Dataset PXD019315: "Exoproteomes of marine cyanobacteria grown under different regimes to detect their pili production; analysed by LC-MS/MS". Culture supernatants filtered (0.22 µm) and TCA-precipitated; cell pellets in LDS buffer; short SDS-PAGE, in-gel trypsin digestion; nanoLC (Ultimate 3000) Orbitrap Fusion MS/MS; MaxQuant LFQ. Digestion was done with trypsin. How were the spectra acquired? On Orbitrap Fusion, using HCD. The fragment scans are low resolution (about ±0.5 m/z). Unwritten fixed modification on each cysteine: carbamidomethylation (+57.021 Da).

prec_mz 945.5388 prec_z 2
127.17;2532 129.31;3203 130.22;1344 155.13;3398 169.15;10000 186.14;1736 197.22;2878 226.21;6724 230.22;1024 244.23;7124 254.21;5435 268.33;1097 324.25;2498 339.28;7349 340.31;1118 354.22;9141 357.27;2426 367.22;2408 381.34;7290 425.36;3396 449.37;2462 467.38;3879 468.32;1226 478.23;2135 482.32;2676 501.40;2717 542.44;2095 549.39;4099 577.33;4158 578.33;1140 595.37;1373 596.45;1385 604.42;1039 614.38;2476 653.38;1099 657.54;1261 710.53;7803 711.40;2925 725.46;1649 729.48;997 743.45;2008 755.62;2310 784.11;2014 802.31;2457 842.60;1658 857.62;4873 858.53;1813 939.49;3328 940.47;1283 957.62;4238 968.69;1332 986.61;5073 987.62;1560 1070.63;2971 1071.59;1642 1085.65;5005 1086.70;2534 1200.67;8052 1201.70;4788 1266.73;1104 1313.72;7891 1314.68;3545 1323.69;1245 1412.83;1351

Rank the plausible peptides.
{"[-17.0265]-QVIGPVLDVEFPAGKLPK": 0.99}

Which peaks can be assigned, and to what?
m/z 244.23: y2
m/z 357.27: y3
m/z 542.44: y5
m/z 710.53: y7
m/z 857.62: y8
m/z 986.61: y9
m/z 1085.65: y10
m/z 1200.67: y11
m/z 1313.72: y12
m/z 657.54: y12^2
m/z 1412.83: y13
m/z 755.62: y14^2
m/z 784.11: y15^2
m/z 324.25: b3
m/z 381.34: b4
m/z 478.23: b5
m/z 577.33: b6
m/z 226.21: y2-18
m/z 339.28: y3-18
m/z 467.38: y4-18
m/z 595.37: y6-18
m/z 596.45: y6-17
m/z 968.69: y9-18
m/z 549.39: a6
m/z 578.33: b6+i
m/z 711.40: y7+i
m/z 858.53: y8+i
m/z 987.62: y9+i
m/z 1086.70: y10+i
m/z 1201.70: y11+i
m/z 1314.68: y12+i

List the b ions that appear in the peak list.
b3, b4, b5 and b6.